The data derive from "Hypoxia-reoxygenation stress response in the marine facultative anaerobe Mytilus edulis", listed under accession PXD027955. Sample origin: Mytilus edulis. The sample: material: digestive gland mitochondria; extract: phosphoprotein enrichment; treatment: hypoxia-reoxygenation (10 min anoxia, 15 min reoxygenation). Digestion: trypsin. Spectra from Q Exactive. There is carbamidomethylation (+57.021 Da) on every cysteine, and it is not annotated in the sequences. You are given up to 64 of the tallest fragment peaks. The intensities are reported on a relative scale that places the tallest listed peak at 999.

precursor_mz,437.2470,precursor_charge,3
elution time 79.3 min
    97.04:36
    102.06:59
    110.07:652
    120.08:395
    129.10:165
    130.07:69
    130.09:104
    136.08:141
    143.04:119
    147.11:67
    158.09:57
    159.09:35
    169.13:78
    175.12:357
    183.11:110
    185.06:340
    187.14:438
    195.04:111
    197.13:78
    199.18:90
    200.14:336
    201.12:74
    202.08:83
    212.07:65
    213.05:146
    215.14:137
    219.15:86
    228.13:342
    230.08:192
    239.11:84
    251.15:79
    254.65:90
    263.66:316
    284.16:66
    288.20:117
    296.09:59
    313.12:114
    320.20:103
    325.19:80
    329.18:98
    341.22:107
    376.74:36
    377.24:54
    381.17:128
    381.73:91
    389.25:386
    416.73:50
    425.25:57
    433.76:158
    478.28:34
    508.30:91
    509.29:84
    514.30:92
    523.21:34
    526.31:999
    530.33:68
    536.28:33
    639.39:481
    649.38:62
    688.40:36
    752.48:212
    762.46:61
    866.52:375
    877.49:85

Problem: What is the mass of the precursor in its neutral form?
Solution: By the relation M = (m/z − 1.00728) × 3, M is 1308.719 Da.

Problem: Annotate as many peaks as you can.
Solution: 175.12 = y1 +R; 288.20 = y2 +L; 389.25 = y3 +T; 526.31 = y4 +H; 263.66 = y4^2; 639.39 = y5 +I; 320.20 = y5^2; 752.48 = y6 +L; 376.74 = y6^2; 866.52 = y7 +N; 433.76 = y7^2; 230.08 = b2 +DN; 158.09 = y1-NH3; 508.30 = y4-H2O; 509.29 = y4-NH3; 254.65 = y4-H2O^2; 425.25 = y7-NH3^2; 212.07 = b2-H2O; 213.05 = b2-NH3; 313.12 = b3-H2O; 202.08 = a2; 187.14 = int TI-CO; 197.13 = int TI-H2O; 200.14 = int IN-CO; 215.14 = int TI; 228.13 = int IN; 239.11 = int HT; 251.15 = int IH; 329.18 = int NTI; 341.22 = int INL; 478.28 = int NLIH; 110.07 = imm H

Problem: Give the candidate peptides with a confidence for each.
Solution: DNTINLIHTLR
Match probability: 0.99

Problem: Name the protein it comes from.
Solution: Arp2/3 complex 34 kDa subunit (MEDL_25408, A0A8S3RYD9), residues 238 to 248.